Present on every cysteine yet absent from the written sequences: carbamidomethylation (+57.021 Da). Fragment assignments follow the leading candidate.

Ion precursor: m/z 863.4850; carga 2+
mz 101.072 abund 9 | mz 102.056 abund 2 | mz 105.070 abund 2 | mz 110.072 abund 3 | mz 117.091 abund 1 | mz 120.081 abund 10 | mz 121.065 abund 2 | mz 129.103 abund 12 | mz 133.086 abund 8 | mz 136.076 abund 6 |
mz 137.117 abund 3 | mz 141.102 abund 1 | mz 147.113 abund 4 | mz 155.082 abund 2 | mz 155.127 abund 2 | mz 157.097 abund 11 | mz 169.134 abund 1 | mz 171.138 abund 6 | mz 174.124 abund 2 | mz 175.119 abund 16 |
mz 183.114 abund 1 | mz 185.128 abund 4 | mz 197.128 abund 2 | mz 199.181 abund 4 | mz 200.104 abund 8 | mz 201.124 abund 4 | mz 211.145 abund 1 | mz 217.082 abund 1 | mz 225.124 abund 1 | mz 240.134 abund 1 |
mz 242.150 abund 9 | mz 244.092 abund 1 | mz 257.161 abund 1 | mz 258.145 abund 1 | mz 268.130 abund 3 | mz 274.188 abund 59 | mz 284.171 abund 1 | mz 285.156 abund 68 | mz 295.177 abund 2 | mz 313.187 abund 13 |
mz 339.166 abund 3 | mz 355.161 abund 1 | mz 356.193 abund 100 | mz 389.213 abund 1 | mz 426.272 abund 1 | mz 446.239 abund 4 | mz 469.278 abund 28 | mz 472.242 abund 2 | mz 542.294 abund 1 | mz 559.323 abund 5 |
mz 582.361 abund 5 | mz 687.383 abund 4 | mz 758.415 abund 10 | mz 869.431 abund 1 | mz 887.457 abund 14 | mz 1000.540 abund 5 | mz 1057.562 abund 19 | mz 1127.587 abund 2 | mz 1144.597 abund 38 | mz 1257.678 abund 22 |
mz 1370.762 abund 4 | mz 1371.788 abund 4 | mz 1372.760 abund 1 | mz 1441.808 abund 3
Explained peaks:
175.119	y1
274.188	y2
389.213	y3
446.239	y4
559.323	y5
687.383	y6
758.415	y7
887.457	y8
1000.540	y9
1057.562	y10
1144.597	y11
1257.678	y12
1370.762	y13
1441.808	y14
157.097	b1
285.156	b2
356.193	b3
469.278	b4
582.361	b5
542.294	y5-NH3
268.130	b2-NH3
339.166	b3-NH3
129.103	a1
257.161	a2
183.114	int IS-H2O
185.128	int AL
200.104	int QA
201.124	int IS
240.134	int ISG-H2O
242.150	int QL
258.145	int ISG
313.187	int QAL
426.272	int QALI
101.072	immonium Q
102.056	immonium E
Best match: [+43.0058]-IQALISGIEAQLGDVR [high]
Molecular formula: C74H128N22O25
Precursor mass error: +7.7 ppm
Intensity explained: 86%
From protein: Keratin, type I cytoskeletal 19 (KRT19, P08727)
Precursor neutral mass: 1724.955 Da
Order not shown by the fragments: none

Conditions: The sample under study is from Homo sapiens. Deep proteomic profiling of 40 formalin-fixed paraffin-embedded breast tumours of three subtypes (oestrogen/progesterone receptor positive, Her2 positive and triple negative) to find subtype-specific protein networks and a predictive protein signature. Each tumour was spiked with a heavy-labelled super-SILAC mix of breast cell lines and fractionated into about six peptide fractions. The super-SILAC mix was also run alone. Experimental condition: material: breast tumour tissue (FFPE) spiked with super-SILAC mix. The fragments were produced by HCD.